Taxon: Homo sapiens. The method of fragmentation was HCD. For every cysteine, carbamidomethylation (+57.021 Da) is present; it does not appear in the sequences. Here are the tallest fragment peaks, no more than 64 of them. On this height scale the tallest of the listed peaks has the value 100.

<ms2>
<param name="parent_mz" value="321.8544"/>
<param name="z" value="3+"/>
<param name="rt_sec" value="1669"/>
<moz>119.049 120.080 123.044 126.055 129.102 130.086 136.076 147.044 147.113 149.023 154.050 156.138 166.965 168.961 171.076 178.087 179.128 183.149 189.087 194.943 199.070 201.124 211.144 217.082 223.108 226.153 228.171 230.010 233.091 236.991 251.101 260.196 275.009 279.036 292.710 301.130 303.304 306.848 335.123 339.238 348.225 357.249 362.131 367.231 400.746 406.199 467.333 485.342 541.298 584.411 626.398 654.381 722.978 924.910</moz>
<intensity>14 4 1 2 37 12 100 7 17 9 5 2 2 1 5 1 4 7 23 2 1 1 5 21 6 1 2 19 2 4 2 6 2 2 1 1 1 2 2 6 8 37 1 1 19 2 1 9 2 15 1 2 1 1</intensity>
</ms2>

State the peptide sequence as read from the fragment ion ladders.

Neutral mass 962.541 Da (precursor m/z 321.8544, 3+).

y ions: C-terminus first, starting mass water plus a proton (19.018):
y1 147.113: +128.095 = K
y2 260.196: +113.083 = L/I
y3 357.249: +97.053 = P
y4 485.342: +128.093 = K
y5 584.411: +99.069 = V
Remaining mass between the last y ion and MH+: 379.14 = a gap that this step does not resolve

These singly charged ions give only part of the sequence: [379.14]VKPLK. L = Leu or Ile.

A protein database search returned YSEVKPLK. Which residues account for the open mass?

379.14: YSE, 379.138 by calculation
Whole peptide: calculated 962.544 Da, measured 962.541.

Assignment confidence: 0.99
Identified fragments:
136.076 immonium Y
129.102 y1-H2O+
357.249 y3+
189.087 SE-CO internal
217.082 SE internal
400.746 y7++
147.113 y1+
584.411 y5+
130.086 y1-NH3+
485.342 y4+
348.225 y6-H2O++
183.149 PL-CO internal
339.238 y3-H2O+
223.108 a2+
260.196 y2+
211.144 PL internal
179.128 y3++
233.091 b2-H2O+
228.171 VK internal
251.101 b2+
467.333 y4-H2O+
199.070 SE-H2O internal
362.131 b3-H2O+
292.710 y5++
226.153 KP internal